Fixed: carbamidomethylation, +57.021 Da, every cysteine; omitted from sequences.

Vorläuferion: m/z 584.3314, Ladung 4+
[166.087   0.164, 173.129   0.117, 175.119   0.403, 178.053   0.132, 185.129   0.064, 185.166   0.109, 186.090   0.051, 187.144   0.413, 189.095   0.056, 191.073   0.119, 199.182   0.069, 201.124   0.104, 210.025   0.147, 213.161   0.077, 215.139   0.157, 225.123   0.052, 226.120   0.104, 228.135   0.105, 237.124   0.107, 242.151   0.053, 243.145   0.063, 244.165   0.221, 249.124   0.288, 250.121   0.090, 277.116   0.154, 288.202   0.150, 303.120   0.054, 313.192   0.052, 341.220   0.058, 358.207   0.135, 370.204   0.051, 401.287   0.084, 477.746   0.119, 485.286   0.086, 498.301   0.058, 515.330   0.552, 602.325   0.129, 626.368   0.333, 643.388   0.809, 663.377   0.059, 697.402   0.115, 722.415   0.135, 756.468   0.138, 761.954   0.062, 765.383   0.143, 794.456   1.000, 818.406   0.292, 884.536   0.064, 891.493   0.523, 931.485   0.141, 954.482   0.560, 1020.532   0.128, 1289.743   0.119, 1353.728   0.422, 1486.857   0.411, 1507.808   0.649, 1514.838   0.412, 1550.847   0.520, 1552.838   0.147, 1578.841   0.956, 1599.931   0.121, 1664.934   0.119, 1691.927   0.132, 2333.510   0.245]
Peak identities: 175.119 = y1 +R, 288.202 = y2 +I, 401.287 = y3 +L, 515.330 = y4 +N, 643.388 = y5 +Q, 756.468 = y6 +I, 884.536 = y8 +GA, 1353.728 = b12, 1507.808 = b14 +PG, 1578.841 = b15 +A, 1691.927 = b16 +I, 498.301 = y4-NH3, 626.368 = y5-NH3, 1514.838 = b15-CH4SO, 1550.847 = a15, 226.120 = internal-APG, 242.151 = internal-GAI, 341.220 = internal-NLI
Shortlist:
#1 LM[+15.9949]SSRPPRELVAPGAIQNLIR - 95%
Mods: oxidation on M2
Formula: C101H176N32O29S
Calculated mass: 2333.3002 Da
Precursor mass error: -1.6 ppm
Intensity explained: 43%
Backbone bonds with an ion: 9 of 20
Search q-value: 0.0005
Taxon: Saccharomyces cerevisiae
Neutral mass: 2333.296 Da

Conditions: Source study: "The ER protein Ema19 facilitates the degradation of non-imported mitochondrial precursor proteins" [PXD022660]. Species in the dataset: Chlamydomonas reinhardtii and Saccharomyces cerevisiae. The sample: material: cell lysate; medium: full medium with 2% glucose; extract: GFP-Trap co-immunoprecipitation, on-bead tryptic digest. Protease for the digest: trypsin. The peptides were measured on Q Exactive HF. Fragment m/z values are singly charged equivalents where a charge could be assigned, and as recorded otherwise.